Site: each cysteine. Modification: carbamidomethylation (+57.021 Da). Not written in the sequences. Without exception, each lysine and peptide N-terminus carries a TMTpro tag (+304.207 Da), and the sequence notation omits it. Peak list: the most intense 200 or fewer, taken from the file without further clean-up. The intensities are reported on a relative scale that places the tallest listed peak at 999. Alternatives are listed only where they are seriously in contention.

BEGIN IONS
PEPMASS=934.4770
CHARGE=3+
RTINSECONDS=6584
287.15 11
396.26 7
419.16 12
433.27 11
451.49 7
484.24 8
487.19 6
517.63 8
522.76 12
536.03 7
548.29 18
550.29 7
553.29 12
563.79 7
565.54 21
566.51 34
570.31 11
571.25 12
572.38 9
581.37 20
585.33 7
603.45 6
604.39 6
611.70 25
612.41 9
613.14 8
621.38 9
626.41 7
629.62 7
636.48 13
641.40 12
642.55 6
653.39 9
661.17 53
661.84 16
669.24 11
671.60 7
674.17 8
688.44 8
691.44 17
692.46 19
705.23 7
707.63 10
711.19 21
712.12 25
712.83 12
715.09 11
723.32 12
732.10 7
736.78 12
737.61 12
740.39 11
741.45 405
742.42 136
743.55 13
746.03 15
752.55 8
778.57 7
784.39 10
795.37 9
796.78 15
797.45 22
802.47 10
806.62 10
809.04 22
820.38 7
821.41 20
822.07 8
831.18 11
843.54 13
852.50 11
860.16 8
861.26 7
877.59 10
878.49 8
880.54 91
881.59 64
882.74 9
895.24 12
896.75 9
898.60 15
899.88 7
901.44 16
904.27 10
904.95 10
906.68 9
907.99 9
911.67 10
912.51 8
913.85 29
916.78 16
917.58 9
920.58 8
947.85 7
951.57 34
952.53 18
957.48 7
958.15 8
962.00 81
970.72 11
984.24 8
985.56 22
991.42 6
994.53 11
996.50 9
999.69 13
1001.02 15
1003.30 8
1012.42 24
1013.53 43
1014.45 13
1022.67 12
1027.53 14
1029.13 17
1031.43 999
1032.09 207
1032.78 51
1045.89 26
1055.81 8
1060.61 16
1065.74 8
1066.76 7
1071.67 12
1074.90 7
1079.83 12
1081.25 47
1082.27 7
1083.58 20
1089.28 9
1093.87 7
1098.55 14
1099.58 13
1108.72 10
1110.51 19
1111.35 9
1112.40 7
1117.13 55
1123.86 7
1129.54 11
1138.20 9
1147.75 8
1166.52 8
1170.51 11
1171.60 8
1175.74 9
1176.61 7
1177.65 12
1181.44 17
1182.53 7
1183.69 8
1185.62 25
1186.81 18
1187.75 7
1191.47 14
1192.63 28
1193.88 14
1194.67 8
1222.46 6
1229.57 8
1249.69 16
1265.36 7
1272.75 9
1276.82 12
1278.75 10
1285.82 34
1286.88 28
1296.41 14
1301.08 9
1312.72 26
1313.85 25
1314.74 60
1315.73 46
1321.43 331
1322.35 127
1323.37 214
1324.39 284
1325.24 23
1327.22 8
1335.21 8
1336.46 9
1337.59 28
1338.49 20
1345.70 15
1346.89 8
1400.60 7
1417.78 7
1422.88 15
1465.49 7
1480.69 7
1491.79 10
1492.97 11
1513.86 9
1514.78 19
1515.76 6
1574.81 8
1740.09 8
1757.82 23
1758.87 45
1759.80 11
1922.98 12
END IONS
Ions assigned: y9 880.54, y10 951.57, y12 1185.62, y17 1757.82, y19^2+ 1031.43, b4 741.45, b11^2+ 809.04, b16^2+ 1045.89, b17^2+ 1081.25, b4 isotope 742.42, y9 isotope 881.59, y10 isotope 952.53, y12 isotope 1186.81
First choice: GTYDFRPFPACSFAPAAAPQAVR
Probability correct: 0.99
Modified residues: only the fixed ones | Elemental formula: C122[13C]7H190N32[15N]2O34S | Matched intensity: 34% | Protein's organism: Homo sapiens | Precursor neutral mass: 2800.409 Da | Residues whose order the peaks leave open: G1-D4, F5-R6, P7-C11, S12-F13, P15-A16, A18-R23

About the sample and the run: The sample under study is from Homo sapiens. HEK293T lysate mixed with EGTA, CaCl2, MgCl2 or both, heated 42-62 °C, soluble fraction collected; reduced, alkylated, SP3 cleanup, LysC/trypsin digestion, TMTpro labelling, fractionation; Orbitrap Eclipse LC-MS/MS. Sample details: strain: HEK293T; material: cell lysate, soluble fraction after heating; treatment: thermal gradient 42-62 °C (PISA); fraction: 2. enzyme=trypsin. Fragmentation was carried out by CID, with Orbitrap Eclipse as the instrument. Fragments were measured at unit resolution, so match them within 0.5 m/z.